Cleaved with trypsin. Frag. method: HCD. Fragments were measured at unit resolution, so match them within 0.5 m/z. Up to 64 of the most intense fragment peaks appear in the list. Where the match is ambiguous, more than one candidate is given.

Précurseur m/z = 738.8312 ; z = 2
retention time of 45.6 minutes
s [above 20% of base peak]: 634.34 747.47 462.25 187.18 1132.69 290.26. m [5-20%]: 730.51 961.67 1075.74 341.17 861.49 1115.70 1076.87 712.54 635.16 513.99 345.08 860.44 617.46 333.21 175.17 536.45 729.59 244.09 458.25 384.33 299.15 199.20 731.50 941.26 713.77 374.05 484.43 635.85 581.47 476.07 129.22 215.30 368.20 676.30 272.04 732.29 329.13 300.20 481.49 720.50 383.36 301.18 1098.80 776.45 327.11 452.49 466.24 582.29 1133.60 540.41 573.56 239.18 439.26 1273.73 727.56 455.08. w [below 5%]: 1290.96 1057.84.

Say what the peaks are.
175.17 is y1 +R; 290.26 is y2 +D; 462.25 is y4 +GD; 634.34 is y6 +GD; 747.47 is y7 +I; 860.44 is y8 +L; 961.67 is y9 +T; 481.49 is y9²⁺; 1075.74 is y10 +N; 1132.69 is y11 +G; 187.18 is b2 +DA; 244.09 is b3 +G; 345.08 is b4 +T; 1115.70 is y11-NH3; 1273.73 is y13-NH3; 327.11 is b4-H2O; 384.33 is b5-H2O; 712.54 is b8-H2O; 617.46 is b7 or y12²⁺; 635.16 is y6 iso1; 1133.60 is y11 iso1

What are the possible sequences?
DAGTGNTLIGDGDDR - 99%

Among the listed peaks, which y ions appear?
y1, y2, y4, y6, y7, y8, y9, y10 and y11.

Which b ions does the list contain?
b2, b3 and b4.

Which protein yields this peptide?
Elongation factor G (fusA, Q9RXK5), residues 390 to 404.

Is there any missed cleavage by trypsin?
None present.